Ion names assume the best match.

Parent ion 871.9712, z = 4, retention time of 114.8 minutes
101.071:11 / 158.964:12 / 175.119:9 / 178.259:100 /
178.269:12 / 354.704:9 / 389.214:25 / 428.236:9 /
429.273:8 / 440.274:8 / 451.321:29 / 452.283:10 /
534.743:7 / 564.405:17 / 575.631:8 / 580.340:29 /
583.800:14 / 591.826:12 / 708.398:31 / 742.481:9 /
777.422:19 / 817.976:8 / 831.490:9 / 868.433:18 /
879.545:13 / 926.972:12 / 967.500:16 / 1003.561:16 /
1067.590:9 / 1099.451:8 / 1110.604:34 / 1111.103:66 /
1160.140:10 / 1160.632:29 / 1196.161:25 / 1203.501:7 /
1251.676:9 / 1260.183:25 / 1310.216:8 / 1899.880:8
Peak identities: y1 +R (175.12); y6 (742.48); y7 +H (879.55); y7 2+ (440.27); y18 2+ (1110.60); y19 2+ +V (1160.14); b1 +(tmtpro)-F (452.28); b2 +Q (580.34); b3 +Q (708.40); b4 +C(cam) (868.43); b5 +V (967.50); Imm-Q (101.07); y18 2+ isotope (1111.10)
Peptide candidates: {"(tmtpro)-FQQC(cam)VQAVSQLEEERDQLIHELVLLR": "fairly high, 90%"}
PTMs: a TMTpro tag on the N-terminus and carbamidomethylation on C4
Formula: C146[13C]7H251N41[15N]2O47S
Monoisotopic mass: 3483.8469 Da
Share of listed intensity explained: 37%
Residues the ladder does not order: Q6-A7, S9-I19, E21-L25

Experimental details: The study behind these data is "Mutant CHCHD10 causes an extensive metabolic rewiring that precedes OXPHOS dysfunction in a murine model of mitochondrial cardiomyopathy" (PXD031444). organism=Mus musculus. Sample details: material: heart. The proteins had been digested by trypsin. Fragment spectra were generated by HCD and measured on Orbitrap Fusion Lumos.